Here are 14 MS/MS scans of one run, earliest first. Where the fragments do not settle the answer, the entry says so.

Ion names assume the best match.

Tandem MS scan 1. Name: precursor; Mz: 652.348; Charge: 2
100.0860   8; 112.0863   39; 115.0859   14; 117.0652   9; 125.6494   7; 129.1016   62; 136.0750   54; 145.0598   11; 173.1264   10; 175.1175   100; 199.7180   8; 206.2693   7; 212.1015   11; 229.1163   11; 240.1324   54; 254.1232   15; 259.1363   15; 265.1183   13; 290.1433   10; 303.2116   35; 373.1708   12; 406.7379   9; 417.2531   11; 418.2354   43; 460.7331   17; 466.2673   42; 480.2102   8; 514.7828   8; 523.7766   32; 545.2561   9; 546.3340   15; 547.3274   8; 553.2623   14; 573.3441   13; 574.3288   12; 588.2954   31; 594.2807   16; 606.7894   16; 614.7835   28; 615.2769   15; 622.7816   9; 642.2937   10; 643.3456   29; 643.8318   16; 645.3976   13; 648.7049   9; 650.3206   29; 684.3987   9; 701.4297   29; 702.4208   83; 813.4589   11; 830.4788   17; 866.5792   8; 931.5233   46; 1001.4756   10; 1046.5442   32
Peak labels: 112.0863 = immonium R-NH3; 117.0652 = a2; 129.1016 = y1-H2O; 145.0598 = b2; 229.1163 = internal LD; 240.1324 = b3-H2O; 303.2116 = y2; 373.1708 = b4; 418.2354 = y3; 466.2673 = y8²⁺; 514.7828 = y9-H2O²⁺; 523.7766 = y9²⁺; 546.3340 = y4; 643.3456 = p-H2O²⁺; 643.8318 = p-NH3²⁺; 645.3976 = y5; 702.4208 = y6; 813.4589 = y7-NH3; 830.4788 = y7; 931.5233 = y8; 1001.4756 = b10; 1046.5442 = y9
Candidate sequences:
#1 GSLDTQGVKN[+0.9840]RK, 0.99

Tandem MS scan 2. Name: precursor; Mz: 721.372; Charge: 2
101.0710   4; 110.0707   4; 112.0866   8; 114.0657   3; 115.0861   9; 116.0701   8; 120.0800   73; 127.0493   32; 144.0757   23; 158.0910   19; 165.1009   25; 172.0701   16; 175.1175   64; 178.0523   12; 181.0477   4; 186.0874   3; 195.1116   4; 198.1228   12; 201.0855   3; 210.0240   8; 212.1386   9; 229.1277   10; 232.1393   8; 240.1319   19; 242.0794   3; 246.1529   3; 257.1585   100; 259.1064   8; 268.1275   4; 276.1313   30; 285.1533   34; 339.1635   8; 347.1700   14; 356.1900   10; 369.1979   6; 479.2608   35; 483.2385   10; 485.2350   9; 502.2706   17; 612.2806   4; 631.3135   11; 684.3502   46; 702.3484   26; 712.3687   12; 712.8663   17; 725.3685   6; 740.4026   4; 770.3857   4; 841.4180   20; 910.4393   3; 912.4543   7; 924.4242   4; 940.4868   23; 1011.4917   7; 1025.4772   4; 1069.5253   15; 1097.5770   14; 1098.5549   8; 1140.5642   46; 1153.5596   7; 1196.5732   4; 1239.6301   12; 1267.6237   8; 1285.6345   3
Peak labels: 112.0866 = immonium R-NH3; 144.0757 = a1; 158.0910 = y1-NH3; 172.0701 = b1; 175.1175 = y1; 186.0874 = internal NA; 201.0855 = internal AE; 229.1277 = y2-NH3; 246.1529 = y2; 257.1585 = a2; 268.1275 = b2-NH3; 285.1533 = b2; 339.1635 = b3-NH3; 356.1900 = b3; 479.2608 = y9²⁺; 485.2350 = b4; 502.2706 = y5; 631.3135 = y6; 702.3484 = y7; 712.3687 = p-H2O²⁺; 712.8663 = p-NH3²⁺; 740.4026 = b6; 841.4180 = y8-NH3; 940.4868 = b8; 1069.5253 = y10-NH3; 1140.5642 = y11-NH3; 1196.5732 = b11; 1239.6301 = a12; 1267.6237 = b12
Candidate sequences:
#1 [+57.0215]-NIAEVRAENAAAR, 0.85

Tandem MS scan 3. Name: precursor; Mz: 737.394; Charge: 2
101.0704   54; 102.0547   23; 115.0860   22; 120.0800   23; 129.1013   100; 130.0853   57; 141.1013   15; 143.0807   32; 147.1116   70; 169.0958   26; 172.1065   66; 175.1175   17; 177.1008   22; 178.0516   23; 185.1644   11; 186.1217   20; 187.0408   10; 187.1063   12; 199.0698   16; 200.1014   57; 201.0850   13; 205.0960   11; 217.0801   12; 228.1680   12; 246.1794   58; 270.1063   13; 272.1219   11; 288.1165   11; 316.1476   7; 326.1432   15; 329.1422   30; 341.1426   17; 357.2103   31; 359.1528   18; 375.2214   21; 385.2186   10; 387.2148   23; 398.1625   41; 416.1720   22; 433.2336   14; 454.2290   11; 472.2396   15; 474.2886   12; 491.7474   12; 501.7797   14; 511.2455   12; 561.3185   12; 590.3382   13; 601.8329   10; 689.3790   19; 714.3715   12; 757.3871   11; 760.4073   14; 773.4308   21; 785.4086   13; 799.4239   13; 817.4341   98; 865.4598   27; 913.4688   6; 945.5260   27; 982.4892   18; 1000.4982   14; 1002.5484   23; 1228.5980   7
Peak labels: nothing assigned
Candidate sequences: none found

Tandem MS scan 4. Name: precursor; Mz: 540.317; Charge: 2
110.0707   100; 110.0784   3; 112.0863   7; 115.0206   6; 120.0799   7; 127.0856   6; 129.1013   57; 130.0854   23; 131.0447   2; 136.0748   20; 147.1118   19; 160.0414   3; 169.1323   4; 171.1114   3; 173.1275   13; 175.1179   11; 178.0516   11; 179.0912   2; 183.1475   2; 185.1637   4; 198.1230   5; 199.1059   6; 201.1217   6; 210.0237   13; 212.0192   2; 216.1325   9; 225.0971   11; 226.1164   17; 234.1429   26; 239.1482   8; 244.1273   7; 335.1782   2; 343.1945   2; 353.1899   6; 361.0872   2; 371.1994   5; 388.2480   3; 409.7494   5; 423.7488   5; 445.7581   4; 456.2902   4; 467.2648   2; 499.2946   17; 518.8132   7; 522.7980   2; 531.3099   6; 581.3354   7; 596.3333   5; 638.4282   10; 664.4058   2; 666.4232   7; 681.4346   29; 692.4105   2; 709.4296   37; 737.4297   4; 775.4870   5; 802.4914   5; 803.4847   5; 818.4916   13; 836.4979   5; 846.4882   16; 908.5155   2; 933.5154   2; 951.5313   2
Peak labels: 110.0707 = immonium H; 112.0863 = immonium R-NH3; 129.1013 = y1-H2O; 130.0854 = y1-NH3; 131.0447 = b1; 147.1118 = y1; 216.1325 = a2; 225.0971 = internal HS; 226.1164 = b2-H2O; 234.1429 = y2; 244.1273 = b2; 343.1945 = b3; 353.1899 = y3-H2O; 371.1994 = y3; 409.7494 = y7-H2O²⁺; 423.7488 = b7²⁺; 467.2648 = b8²⁺; 499.2946 = b4; 531.3099 = p-H2O²⁺; 581.3354 = y5; 681.4346 = a6; 709.4296 = b6; 737.4297 = y6; 818.4916 = y7-H2O; 836.4979 = y7; 846.4882 = b7; 933.5154 = b8
Candidate sequences:
#1 [+43.0058]-SLVRPLHSK, 0.90

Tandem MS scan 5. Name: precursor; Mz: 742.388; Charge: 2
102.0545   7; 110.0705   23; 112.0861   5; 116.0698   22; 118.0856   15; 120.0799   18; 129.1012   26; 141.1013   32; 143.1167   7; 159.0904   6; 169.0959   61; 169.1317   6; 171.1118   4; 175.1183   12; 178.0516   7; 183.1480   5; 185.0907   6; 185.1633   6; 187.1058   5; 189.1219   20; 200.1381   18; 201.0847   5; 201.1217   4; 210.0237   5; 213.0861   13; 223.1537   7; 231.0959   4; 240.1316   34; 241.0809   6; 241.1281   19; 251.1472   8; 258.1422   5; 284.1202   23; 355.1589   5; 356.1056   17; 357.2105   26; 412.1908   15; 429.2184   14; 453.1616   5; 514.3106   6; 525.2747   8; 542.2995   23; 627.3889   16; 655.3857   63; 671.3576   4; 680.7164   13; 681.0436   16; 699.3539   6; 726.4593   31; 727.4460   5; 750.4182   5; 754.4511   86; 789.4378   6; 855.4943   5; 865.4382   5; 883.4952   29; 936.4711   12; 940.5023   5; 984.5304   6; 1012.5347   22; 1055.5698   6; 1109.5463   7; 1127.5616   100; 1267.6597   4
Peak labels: 102.0545 = immonium E; 112.0861 = immonium R-NH3; 118.0856 = y1; 141.1013 = internal PA-CO; 169.0959 = internal PA; 171.1118 = y2-H2O; 185.0907 = internal DP-CO; 189.1219 = y2; 213.0861 = internal DP; 240.1316 = internal PAA; 284.1202 = internal DPA; 355.1589 = internal DPAA; 357.2105 = y4; 412.1908 = b3-NH3; 429.2184 = b3; 525.2747 = b4-NH3; 542.2995 = b4; 627.3889 = a5; 655.3857 = b5; 726.4593 = a6; 754.4511 = b6; 855.4943 = a7; 883.4952 = b7; 1012.5347 = b8; 1109.5463 = b9-H2O; 1127.5616 = b9
Candidate sequences:
#1 [+57.0215]-TRNLLVEEDPAAV, 0.75

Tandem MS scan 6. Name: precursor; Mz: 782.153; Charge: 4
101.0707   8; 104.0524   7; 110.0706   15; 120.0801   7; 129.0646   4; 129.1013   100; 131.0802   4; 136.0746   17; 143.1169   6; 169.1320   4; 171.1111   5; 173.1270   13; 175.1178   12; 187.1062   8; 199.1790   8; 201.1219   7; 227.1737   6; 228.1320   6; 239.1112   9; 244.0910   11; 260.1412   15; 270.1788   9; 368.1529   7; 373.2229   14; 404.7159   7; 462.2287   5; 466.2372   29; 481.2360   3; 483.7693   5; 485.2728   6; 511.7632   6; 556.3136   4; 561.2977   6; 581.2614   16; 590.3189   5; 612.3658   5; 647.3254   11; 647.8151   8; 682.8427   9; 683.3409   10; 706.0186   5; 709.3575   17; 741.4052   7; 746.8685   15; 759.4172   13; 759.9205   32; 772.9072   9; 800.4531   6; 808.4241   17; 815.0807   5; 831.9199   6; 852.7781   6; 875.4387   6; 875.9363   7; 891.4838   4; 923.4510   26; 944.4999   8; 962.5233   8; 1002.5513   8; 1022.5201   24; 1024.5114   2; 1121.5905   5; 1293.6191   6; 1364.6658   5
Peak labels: 101.0707 = immonium Q; 129.1013 = y1-H2O; 136.0746 = immonium Y; 612.3658 = b6; 741.4052 = b7; 800.4531 = y7; 875.4387 = y17²⁺; 875.9363 = y17²⁺ iso1; 944.4999 = y9
Candidate sequences:
#1 KVGIDVEIDQYDGSQYASVIGSPSNVQKK isolated at M+1, 0.55

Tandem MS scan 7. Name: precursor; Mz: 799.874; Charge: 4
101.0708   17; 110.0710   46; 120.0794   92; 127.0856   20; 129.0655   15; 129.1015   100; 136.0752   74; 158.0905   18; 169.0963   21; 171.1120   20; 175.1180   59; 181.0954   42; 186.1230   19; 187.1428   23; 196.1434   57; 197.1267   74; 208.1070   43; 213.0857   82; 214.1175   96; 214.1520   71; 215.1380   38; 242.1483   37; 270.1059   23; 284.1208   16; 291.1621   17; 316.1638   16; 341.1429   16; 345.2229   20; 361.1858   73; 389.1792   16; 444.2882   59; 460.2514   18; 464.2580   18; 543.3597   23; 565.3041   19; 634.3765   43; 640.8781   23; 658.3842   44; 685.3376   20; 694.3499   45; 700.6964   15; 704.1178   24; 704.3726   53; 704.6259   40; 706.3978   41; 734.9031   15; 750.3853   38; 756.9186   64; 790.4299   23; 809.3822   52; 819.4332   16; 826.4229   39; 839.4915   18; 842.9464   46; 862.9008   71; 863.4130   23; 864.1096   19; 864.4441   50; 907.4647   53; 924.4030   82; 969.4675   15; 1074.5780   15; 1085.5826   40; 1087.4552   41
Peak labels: 101.0708 = immonium Q; 110.0710 = immonium H; 120.0794 = immonium F; 136.0752 = immonium Y; 158.0905 = y1-NH3; 175.1180 = y1; 187.1428 = a2; 197.1267 = b2-H2O; 215.1380 = b2; 270.1059 = internal GPD; 284.1208 = internal PDA; 341.1429 = internal AGPD; 464.2580 = y4; 565.3041 = y5; 685.3376 = b12²⁺; 694.3499 = y6; 809.3822 = y7; 924.4030 = y8; 1087.4552 = y9
Candidate sequences:
#1 LTADGKEHFEQLLSQAGPDAYDDETFAAR isolated at M+1, 0.90

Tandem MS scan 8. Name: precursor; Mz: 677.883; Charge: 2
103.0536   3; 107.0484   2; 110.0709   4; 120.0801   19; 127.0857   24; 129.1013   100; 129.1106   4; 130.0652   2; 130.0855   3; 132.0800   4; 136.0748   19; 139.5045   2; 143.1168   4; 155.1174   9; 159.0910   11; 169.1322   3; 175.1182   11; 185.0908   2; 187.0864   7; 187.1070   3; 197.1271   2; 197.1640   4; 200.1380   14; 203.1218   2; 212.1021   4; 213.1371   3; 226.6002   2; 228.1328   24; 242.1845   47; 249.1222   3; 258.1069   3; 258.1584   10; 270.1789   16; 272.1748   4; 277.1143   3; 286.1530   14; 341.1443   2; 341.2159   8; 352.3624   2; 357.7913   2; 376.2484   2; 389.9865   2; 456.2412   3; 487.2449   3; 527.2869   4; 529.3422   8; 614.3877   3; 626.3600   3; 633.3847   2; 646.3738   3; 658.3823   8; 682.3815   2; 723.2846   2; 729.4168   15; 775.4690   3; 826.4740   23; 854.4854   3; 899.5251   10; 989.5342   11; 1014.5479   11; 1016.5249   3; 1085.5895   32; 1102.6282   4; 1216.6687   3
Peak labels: 129.1013 = a1; 175.1182 = y1; 242.1845 = a2; 258.1069 = internal ADA; 270.1789 = b2; 341.2159 = b3; 456.2412 = b4; 527.2869 = b5; 529.3422 = y5; 658.3823 = y6; 729.4168 = y7; 899.5251 = y9; 1014.5479 = y10; 1085.5895 = y11
Candidate sequences:
#1 [+57.0215]-VIADAVAEGLIAR, 0.70

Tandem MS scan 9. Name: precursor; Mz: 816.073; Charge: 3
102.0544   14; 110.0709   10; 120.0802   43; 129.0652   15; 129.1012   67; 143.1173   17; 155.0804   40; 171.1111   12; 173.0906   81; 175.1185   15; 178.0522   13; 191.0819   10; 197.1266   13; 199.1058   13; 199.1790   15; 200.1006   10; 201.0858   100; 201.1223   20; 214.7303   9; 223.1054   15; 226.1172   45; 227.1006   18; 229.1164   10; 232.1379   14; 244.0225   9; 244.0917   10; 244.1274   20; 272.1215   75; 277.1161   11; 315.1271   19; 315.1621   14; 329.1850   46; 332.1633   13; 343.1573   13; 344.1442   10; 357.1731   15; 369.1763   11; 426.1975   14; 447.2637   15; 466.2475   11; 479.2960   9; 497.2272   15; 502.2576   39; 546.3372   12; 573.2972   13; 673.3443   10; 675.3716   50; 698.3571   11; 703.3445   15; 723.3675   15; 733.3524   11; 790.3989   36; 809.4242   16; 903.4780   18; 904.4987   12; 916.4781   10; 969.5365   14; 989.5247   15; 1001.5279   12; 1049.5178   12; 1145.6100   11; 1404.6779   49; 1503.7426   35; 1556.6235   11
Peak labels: 102.0544 = immonium E; 129.0652 = internal AG; 173.0906 = a2; 175.1185 = y1; 200.1006 = internal AAG; 201.0858 = b2; 201.1223 = internal DI-CO; 229.1164 = internal DI; 232.1379 = y2; 244.0917 = internal GAD; 244.1274 = a3; 272.1215 = b3; 315.1271 = internal AGAD; 315.1621 = a4; 329.1850 = y6-H2O²⁺; 343.1573 = b4; 344.1442 = internal DEV; 357.1731 = internal GADI; 426.1975 = b5-H2O; 447.2637 = y4; 497.2272 = b6-H2O; 546.3372 = y5; 573.2972 = y10²⁺; 675.3716 = y6; 790.3989 = y7; 903.4780 = y8; 1145.6100 = y10; 1404.6779 = y13; 1503.7426 = y14
Candidate sequences:
#1 AEAATAAGADIVGSDELIDEVSKGR isolated at M+1, 0.99

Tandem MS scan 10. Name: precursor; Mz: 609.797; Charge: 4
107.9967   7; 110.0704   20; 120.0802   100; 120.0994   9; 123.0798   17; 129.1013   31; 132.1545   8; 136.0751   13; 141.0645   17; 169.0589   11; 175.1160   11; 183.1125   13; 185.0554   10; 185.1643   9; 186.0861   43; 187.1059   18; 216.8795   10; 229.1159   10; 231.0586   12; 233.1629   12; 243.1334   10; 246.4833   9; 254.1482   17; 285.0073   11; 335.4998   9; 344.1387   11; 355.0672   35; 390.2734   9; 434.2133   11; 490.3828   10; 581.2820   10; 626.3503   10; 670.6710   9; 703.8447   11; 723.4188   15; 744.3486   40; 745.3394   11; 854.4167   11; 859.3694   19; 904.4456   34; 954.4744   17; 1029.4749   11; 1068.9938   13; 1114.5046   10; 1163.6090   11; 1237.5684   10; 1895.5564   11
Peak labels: 110.0704 = immonium H; 120.0802 = immonium F; 136.0751 = immonium Y; 169.0589 = b2-NH3; 175.1160 = y1; 186.0861 = b2; 229.1159 = internal LD; 231.0586 = internal DD; 434.2133 = y3; 581.2820 = y4; 703.8447 = b13²⁺; 744.3486 = y5; 859.3694 = y6; 904.4456 = y15²⁺; 1029.4749 = y8; 1068.9938 = y18²⁺; 1237.5684 = y10
Candidate sequences:
#1 ANLDDVTEALRHAGIDYFC[+57.0215]VR isolated at M+1, 0.99

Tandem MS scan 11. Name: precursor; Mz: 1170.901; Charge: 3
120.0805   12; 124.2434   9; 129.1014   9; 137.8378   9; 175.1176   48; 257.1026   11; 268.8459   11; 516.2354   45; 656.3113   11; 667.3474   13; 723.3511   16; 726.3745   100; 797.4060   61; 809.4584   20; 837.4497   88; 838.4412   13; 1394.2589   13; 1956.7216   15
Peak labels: 120.0805 = immonium F; 175.1176 = y1; 516.2354 = y4; 667.3474 = b6; 726.3745 = y6; 797.4060 = y7; 809.4584 = a8; 837.4497 = b8
Candidate sequences:
#1 RNPVAEAVPVEEEATEADESLFTDLAPLPEDR isolated at M+1, 0.60

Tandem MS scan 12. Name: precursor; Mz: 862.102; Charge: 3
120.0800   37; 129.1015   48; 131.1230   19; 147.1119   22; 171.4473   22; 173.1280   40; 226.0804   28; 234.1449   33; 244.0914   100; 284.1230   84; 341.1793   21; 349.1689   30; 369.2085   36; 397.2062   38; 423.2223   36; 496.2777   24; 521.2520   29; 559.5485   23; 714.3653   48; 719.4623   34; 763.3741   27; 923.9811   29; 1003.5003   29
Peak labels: 129.1015 = y1-H2O; 147.1119 = y1; 234.1449 = y2; 244.0914 = b3-H2O; 284.1230 = internal PEG; 349.1689 = y3; 369.2085 = internal ISAP; 397.2062 = internal PEGI; 423.2223 = internal PPID; 521.2520 = y5; 714.3653 = y13²⁺; 763.3741 = y7
Candidate sequences:
#1 SSSISAPEGIINPPIDELLEATDSK isolated at M+1, 0.85

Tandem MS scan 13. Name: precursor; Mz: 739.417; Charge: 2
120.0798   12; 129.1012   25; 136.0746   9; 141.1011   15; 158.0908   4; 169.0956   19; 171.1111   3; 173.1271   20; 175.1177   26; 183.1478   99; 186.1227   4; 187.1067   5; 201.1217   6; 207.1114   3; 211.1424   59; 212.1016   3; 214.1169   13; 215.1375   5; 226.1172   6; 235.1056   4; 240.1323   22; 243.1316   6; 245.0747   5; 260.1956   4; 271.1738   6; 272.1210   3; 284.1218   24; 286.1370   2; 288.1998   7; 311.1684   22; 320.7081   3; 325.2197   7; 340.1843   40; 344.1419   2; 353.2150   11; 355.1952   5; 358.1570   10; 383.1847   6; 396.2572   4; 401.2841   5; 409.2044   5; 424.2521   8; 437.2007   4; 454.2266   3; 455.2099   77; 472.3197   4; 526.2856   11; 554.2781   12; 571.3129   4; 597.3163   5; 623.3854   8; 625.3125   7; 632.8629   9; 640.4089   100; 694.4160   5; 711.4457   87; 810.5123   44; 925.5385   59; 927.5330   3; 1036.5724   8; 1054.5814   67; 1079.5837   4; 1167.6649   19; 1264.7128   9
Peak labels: 141.1011 = internal AP-CO; 158.0908 = y1-NH3; 169.0956 = internal AP; 171.1111 = internal VA; 175.1177 = y1; 183.1478 = internal LP-CO; 186.1227 = a2; 211.1424 = internal LP; 214.1169 = b2; 215.1375 = internal LE-CO; 240.1323 = internal APA; 243.1316 = internal LE; 245.0747 = internal ED; 271.1738 = y2-NH3; 286.1370 = internal DVA; 288.1998 = y2; 311.1684 = b3; 340.1843 = internal PLE; 344.1419 = internal EDV; 353.2150 = internal PAAL; 358.1570 = internal LED; 396.2572 = a4; 401.2841 = y3; 424.2521 = b4; 455.2099 = internal PLED; 472.3197 = y4; 554.2781 = internal PLEDV; 623.3854 = y6-NH3; 625.3125 = internal PLEDVA; 632.8629 = y12²⁺; 640.4089 = y6; 694.4160 = y7-NH3; 711.4457 = y7; 810.5123 = y8; 925.5385 = y9; 1036.5724 = y10-H2O; 1054.5814 = y10; 1167.6649 = y11; 1264.7128 = y12
Candidate sequences:
#1 [+43.0058]-GLPLEDVAPAALLR, 0.85

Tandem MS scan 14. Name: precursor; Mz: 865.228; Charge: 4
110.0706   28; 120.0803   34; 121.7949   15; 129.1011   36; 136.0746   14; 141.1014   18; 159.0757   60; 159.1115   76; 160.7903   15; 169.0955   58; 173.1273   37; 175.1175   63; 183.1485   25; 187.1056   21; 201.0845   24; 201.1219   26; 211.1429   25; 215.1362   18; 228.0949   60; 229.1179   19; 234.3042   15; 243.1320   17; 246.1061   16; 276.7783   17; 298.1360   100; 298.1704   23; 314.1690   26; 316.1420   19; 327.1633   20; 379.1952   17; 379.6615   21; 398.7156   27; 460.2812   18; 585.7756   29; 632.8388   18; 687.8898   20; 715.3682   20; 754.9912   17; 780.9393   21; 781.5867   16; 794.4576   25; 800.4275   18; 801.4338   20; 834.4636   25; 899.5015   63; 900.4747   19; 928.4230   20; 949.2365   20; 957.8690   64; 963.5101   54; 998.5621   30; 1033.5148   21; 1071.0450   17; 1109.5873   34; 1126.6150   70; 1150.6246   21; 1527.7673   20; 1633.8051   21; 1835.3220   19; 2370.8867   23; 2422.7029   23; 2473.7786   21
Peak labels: 110.0706 = immonium H; 120.0803 = immonium F; 159.0757 = b2; 175.1175 = y1; 228.0949 = b3-H2O; 246.1061 = b3; 298.1360 = internal PAE; 314.1690 = internal AEI; 327.1633 = b4-H2O; 632.8388 = y12²⁺; 794.4576 = y15²⁺; 800.4275 = y8; 899.5015 = y9; 957.8690 = y27³⁺; 998.5621 = y10
Candidate sequences:
#1 TGSVELPAEIFGVEKISIPLIHQ[+0.9840]VVVAQNAAAR, 0.65
#2 TGSVELPAEIFGVEKISIPLIHQVVVAQNAAAR isolated at M+1, 0.05
The 1 Da shift has two readings: isotope or deamidation.

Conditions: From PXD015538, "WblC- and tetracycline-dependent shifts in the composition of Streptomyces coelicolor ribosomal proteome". The sample material stems from Streptomyces coelicolor A3(2). Sample details: strain: A3(2); material: 70S ribosome fraction; genotype: wblC deletion mutant; treatment: tetracycline; dose: 0.25 µg/ml; time: 2 h. Proteins were digested with trypsin. Tandem mass spectra were obtained on Q Exactive by means of HCD fragmentation.